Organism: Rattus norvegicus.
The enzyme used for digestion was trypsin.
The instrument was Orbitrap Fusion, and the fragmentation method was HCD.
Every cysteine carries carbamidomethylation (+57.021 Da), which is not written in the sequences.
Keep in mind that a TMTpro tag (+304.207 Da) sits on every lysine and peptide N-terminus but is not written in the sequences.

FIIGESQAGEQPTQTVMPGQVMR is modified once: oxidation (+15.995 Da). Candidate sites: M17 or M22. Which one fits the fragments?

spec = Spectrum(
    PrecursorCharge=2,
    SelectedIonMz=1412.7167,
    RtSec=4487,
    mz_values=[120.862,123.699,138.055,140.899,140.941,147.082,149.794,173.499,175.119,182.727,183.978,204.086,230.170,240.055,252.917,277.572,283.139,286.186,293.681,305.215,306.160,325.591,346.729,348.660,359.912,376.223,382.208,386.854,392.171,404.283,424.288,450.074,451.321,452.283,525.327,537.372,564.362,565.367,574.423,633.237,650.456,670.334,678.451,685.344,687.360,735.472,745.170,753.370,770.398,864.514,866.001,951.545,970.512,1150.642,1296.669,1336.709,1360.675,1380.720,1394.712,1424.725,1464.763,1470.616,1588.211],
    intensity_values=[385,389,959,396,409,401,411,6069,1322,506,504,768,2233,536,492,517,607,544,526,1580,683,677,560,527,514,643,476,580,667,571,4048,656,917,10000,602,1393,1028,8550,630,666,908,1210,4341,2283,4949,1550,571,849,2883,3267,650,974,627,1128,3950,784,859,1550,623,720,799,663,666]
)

ion(s): y2 at 306.160 and y6 at 687.360 | fits: M17 | does not fit: M22. The modified site is M17, giving FIIGESQAGEQPTQTVM(+15.99)PGQVMR.

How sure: secure
Annotation:
175.119  y1
306.160  y2
687.360  y6
1360.675  y12
452.283  b1
565.367  b2
678.451  b3
735.472  b4
864.514  b5
951.545  b6
1150.642  b8
1336.709  b10
1464.763  b11
670.334  y6-NH3
770.398  y7-CH4SO
970.512  y9-CH4SO
1296.669  y12-CH4SO
1424.725  y13-CH4SO
424.288  a1
537.372  a2
650.456  a3
1380.720  p-CH4SO++
283.139  int PGQ
382.208  int PGQV
305.215  tag ion